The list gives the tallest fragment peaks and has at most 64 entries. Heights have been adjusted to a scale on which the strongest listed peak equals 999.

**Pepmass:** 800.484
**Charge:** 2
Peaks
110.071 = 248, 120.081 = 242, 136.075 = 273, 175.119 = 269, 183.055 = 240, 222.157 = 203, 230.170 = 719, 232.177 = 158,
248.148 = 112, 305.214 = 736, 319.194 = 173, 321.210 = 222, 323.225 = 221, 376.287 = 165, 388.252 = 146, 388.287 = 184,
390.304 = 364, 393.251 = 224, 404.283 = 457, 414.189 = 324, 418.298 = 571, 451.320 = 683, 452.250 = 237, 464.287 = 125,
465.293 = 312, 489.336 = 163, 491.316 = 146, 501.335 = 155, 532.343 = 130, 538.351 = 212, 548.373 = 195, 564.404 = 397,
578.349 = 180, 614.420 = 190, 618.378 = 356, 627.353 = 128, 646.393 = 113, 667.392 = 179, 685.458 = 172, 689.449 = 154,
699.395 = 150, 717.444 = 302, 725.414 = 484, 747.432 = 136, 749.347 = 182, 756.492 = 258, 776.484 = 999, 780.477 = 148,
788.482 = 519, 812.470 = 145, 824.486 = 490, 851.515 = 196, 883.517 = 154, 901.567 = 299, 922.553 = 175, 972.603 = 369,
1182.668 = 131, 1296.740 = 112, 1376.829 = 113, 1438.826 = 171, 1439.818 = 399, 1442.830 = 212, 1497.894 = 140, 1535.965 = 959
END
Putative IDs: {"(+304.21)-VSSFVPDLK(+304.21)": "near certain"}
Modifications: a TMTpro tag on the N-terminus and a TMTpro tag on K9 | Intensity explained: 28% | Backbone bonds with an ion: 7 of 8 | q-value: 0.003 | Source protein: Telomerase-binding protein EST1A (Smg6, P61406) | Precursor neutral mass: 1598.953 Da | Residues whose order the peaks leave open: P6-D7
Ion assignments: 776.484: y4, 305.214: cleaved tag, 451.320: y1, 824.486: b5, 725.414: b4, 404.283: b1, 564.404: y2, 120.081: Imm-F, 578.349: b3, 376.287: a1, 491.316: b2

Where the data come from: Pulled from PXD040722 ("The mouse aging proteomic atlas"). Species of origin: Mus musculus. The sample: strain: C57BL/6J; genotype: wild type; mixed in run: ages 6, 15, 24 and 30 months. Enzymatic digestion was performed using trypsin. Acquisition was done on Orbitrap Fusion Lumos.